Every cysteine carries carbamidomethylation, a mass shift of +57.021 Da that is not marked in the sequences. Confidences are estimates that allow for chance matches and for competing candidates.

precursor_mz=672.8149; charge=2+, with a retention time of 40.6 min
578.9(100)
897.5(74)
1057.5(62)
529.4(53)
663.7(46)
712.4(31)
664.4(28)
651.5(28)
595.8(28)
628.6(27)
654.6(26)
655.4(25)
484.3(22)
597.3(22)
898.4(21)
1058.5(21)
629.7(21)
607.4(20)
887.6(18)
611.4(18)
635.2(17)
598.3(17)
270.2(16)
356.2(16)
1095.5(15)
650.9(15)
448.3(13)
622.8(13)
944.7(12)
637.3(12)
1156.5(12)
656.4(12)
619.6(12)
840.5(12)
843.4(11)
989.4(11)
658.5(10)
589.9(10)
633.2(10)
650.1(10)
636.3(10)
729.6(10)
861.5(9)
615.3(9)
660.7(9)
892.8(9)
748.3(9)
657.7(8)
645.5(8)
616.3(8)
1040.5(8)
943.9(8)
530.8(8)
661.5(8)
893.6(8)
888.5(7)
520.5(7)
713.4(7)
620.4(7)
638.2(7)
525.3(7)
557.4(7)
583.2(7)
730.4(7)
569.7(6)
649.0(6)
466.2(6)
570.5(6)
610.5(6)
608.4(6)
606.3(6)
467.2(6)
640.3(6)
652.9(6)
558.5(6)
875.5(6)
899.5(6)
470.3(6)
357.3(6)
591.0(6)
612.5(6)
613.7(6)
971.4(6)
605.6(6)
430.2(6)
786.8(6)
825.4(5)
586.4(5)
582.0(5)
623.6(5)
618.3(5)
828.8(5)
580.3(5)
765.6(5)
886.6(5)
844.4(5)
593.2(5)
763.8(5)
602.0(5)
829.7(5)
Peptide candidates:
* STVCGQDLQSHL, 99%
Modifications: only the fixed ones
Elemental formula: C54H89N17O21S
Explained intensity: 45%
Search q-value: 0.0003
Taxon: Homo sapiens
Observed mass: 1343.615 Da
Specificity: one end was not made by the enzyme
Peak labels:
- y3 +SHL, 356.2
- y4 +Q, 484.3
- y5 +L, 597.3
- y6 +D, 712.4
- y7 +Q, 840.5
- y8 +G, 897.5
- y9 +C, 1057.5
- y9 2+, 529.4
- y10 +V, 1156.5
- y10 2+, 578.9
- b4, 448.3
- b6 +GQ, 633.2
- b7 +D, 748.3
- b8 +L, 861.5
- b9 +Q, 989.4
- y4-H2O, 466.2
- y5-NH3, 580.3
- y9-NH3, 1040.5
- b3-H2O, 270.2
- b4-H2O, 430.2
- b6-H2O, 615.3
- b8-H2O, 843.4
- b9-H2O, 971.4
- precursor-H2O 2+, 663.7
- y6 isotope, 713.4
- y8 isotope, 898.4

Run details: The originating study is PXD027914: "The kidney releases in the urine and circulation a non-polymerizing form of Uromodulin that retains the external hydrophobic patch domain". In terms of species, the sample is from Homo sapiens. Sample details: method: Orbitrap Fusion Lumos, chymotrypsin digest, CID. The enzyme used for digestion was chymotrypsin. Precursors were fragmented using CID. Expect fragment mass errors of up to 0.5 m/z.